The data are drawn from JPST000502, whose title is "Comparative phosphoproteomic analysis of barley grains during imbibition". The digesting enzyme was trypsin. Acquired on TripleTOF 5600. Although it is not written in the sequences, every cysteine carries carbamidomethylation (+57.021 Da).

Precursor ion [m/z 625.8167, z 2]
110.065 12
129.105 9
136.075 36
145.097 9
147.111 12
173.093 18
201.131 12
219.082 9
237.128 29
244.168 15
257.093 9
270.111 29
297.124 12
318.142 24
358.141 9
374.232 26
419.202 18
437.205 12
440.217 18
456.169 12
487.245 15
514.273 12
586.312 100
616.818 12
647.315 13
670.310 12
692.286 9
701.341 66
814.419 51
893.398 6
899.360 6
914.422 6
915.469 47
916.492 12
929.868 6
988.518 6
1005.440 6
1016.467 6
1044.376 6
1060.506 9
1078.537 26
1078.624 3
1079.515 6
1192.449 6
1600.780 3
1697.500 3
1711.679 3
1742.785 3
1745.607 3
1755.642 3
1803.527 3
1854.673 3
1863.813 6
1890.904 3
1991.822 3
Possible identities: {"ATYTLDPDGAVK": "99%"}
Mods: none
Molecular formula: C55H87N13O20
Calculated mass: 1249.6190 Da
Error: -0.1 ppm
Matched intensity: 56%
Order taken from the database: A1-T2, P7-D8, G9-A10
Identified fragments: 147.111 is y1; 374.232 is y4; 586.312 is y6; 701.341 is y7; 814.419 is y8; 915.469 is y9; 1078.537 is y10; 173.093 is b2; 437.205 is b4; 1005.440 is b10; 1060.506 is y10-H2O; 318.142 is b3-H2O; 145.097 is a2; 616.818 is precursor-H2O^2; 136.075 is Imm-Y